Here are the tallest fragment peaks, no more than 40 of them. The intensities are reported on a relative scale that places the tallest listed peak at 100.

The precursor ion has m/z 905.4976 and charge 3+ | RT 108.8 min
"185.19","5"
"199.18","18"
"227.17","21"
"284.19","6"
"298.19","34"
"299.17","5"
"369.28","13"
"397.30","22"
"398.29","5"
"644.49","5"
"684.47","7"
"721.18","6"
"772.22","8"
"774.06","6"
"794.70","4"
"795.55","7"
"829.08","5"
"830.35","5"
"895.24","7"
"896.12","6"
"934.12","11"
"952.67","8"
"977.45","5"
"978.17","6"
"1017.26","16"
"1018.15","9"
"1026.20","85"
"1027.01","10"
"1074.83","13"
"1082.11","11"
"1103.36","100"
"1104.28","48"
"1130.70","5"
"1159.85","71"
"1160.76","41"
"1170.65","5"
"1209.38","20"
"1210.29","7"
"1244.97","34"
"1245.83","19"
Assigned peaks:
y5	644.49
y11	1170.65
y17 2+	895.24
y18 2+	952.67
y19 2+	1017.26
y20 2+	1074.83
y21 2+	1103.36
y22 2+	1159.85
y23 2+	1209.38
y24 2+	1244.97
b2	227.17
b3	298.19
b4	397.30
b19-H2O 2+	934.12
a4	369.28
a2 or b4 2+	199.18
b4 isotope	398.29
First choice: LIAVIGDEDTVTGFLLGGIGELNKNR [90%]
Molecular formula: C120H200N32O39
Cleavages seen: 10 of 25
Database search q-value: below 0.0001
Source protein: V-type proton ATPase subunit F (Atp6v1f, Q9D1K2)
Species: Mus musculus
Stretches of unproven order: T10-L15, L16-E21, L22-R26

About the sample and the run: The sample was obtained from Mus musculus. Experimental condition: strain: Swiss; material: brain synaptic membrane fraction; time: postnatal day 15; extract: immunoprecipitation, on-bead tryptic digest. Protease: trypsin. Acquisition details: instrument Orbitrap Fusion Lumos, fragmentation HCD. MS2 resolution: low (0.5 m/z tolerance).